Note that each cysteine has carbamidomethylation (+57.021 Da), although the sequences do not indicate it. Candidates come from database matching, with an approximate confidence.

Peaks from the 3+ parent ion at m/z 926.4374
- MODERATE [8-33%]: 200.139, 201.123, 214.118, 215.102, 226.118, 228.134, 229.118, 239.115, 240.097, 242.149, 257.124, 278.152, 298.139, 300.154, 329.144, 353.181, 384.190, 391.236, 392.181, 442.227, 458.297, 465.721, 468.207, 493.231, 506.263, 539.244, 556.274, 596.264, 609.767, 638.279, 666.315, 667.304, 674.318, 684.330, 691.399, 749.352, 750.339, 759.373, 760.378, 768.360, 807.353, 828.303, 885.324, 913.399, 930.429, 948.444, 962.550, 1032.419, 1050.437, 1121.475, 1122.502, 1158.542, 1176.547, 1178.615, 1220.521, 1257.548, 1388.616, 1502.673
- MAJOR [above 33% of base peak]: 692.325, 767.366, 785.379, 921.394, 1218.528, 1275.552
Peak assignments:
- internal NI-CO, 200.139
- internal LD-CO, 201.123
- internal VN, 214.118
- internal DV, 215.102
- internal GPA, 226.118
- internal NI, 228.134
- internal LD, 229.118
- b2-H2O, 239.115
- b2-NH3, 240.097
- internal QL, 242.149
- b2, 257.124
- y2, 278.152
- internal PAE, 298.139
- internal LDA, 300.154
- internal DVN, 329.144
- b3-NH3, 353.181
- y3, 391.236
- internal YLD, 392.181
- internal LDVN, 442.227
- b4-NH3, 468.207
- internal TYLD, 493.231
- y4, 506.263
- b5-NH3, 539.244
- b5, 556.274
- b6-NH3, 596.264
- y11^2+, 609.767
- y12^2+, 638.279
- b7-H2O, 666.315
- b7-NH3, 667.304
- y6-H2O, 674.318
- b7, 684.330
- y6, 692.325
- b8-H2O, 767.366
- b8, 785.379
- y7, 807.353
- y8, 921.394
- b9-H2O, 930.429
- b9, 948.444
- y9-H2O, 1032.419
- y9, 1050.437
- y10, 1121.475
- b11-H2O, 1158.542
- b11, 1176.547
- y11, 1218.528
- y12-H2O, 1257.548
- y12, 1275.552
- y13, 1388.616
- y14, 1502.673
Top hit: QQLDAGATYLDVNIGPAENDGEDLMK (99%)
Modified residues: none; Theoretical neutral mass: 2776.2862 Da; Matched intensity: 82%; Bond coverage: 18 of 25; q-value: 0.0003; Neutral mass: 2776.290 Da

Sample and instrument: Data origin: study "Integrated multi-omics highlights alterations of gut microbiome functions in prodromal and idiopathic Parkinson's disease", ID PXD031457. Recorded for this sample: organism: human gut metagenome; material: feces. Digested with trypsin. MS/MS acquired on Q Exactive HF.